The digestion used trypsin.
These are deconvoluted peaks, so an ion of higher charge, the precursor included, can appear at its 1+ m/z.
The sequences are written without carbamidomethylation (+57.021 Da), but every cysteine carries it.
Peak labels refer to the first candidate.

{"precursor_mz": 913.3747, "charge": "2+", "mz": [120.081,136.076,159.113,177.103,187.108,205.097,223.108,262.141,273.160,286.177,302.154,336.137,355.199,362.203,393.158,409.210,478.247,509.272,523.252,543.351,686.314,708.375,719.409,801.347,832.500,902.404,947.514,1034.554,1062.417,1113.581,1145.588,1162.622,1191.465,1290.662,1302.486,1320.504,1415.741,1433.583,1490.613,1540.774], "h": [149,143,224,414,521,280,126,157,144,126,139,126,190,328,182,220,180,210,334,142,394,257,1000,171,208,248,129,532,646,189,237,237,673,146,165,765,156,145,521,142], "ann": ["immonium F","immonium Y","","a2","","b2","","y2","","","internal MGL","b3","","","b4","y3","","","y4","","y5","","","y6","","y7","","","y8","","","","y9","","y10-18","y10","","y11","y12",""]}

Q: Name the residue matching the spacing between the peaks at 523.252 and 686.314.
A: That is a gap of 163.062, so it matches tyrosine (Y) (residue mass 163.063).

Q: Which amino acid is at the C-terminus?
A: K, that is, lysine.

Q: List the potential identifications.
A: GFMGLEECTDYNFDK
Confidence in the match: 99%

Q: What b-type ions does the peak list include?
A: b2, b3 and b4.

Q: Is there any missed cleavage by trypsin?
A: None.